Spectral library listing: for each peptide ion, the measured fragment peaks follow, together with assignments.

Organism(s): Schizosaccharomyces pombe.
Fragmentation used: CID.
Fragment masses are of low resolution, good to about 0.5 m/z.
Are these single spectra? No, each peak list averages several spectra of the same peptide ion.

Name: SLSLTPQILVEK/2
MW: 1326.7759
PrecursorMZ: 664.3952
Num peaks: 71
201.2 3 b2
258.3 1
270.2 6 b3-H2O
276.3 3 y2
288.1 3 b3
302.1 2
318.2 1
335.2 1
338.3 1
353.3 3
355.2 2
365.3 1
375.3 5 y3
383.2 8 b4-H2O
401.1 2 b4
413.8 2
431.3 1
438.2 1
439.3 1
448.1 2
449.4 1
455.6 2
456.1 2
464.4 2 y8^2
466.3 12
474.2 2
484.3 16 b5-H2O
488.4 5 y4
502.3 15 b5
511.9 1
546.6 1
555.4 41 y10-H2O^2
564.4 13 y10^2
583.2 1
601.4 2
611.4 1
628.9 8
629.4 2
633.4 1
637.1 3
638.1 1
642.6 1
646.5 16
647.1 2
651.5 1
652.4 1
655.4 78 precursor-H2O^2
656.0 2
729.4 1
822.5 3 b8-H2O
826.4 100 y7
827.6 7 y7 isotope
840.4 2 b8
852.4 1
873.2 2
917.5 2
927.5 50 y8
928.6 4 y8 isotope
935.4 3 b9-H2O
953.5 3 b9
1016.4 2
1022.6 1
1034.5 4 b10-H2O
1040.6 14 y9
1041.6 1 y9 isotope
1052.5 4 b10
1109.7 3 y10-H2O
1127.6 36 y10
1128.6 4 y10 isotope
1163.6 2
1181.7 2
Estimated probability: 0.99

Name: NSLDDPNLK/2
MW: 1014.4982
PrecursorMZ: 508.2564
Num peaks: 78
147.0 1
156.1 1
157.1 2
173.1 1
174.1 4 a2
182.2 3
184.0 1
185.1 2
201.2 2
202.1 13 b2
213.2 2
252.2 1
260.2 1
267.2 2
269.1 3
270.2 3
279.3 2
280.1 2
296.2 6
297.1 7 b3-H2O
298.2 7 b3-NH3
299.3 1
308.0 1
315.1 27 b3
316.2 2
327.3 3
374.2 1
378.0 1
395.1 1
407.7 3 y7^2
412.3 3 b4-H2O
413.2 4 b4-NH3
418.5 2
430.2 7 b4
431.2 1 b4 isotope
433.8 1
441.2 2
442.3 2
447.4 2
451.3 12 y8^2
452.0 4
453.3 1
454.2 2
455.3 1
456.4 5
464.2 1
471.3 38 y4
472.4 8 y4 isotope
473.4 3
476.7 5
481.1 2
482.3 12
527.2 7 b5-H2O
528.3 5
545.2 8 b5
546.2 1 b5 isotope
586.3 21 y5
587.3 3 y5 isotope
606.1 2
683.5 1
701.3 100 y6
702.3 17 y6 isotope
705.3 2
765.0 1
804.5 3
805.5 2
814.4 58 y7
815.4 11 y7 isotope
834.3 1
851.4 2
852.3 5 b8-NH3
853.4 1 b8-NH3 isotope
869.4 4 b8
870.4 1 b8 isotope
883.4 1
901.6 3
911.3 4
912.3 2
Estimated probability: 0.99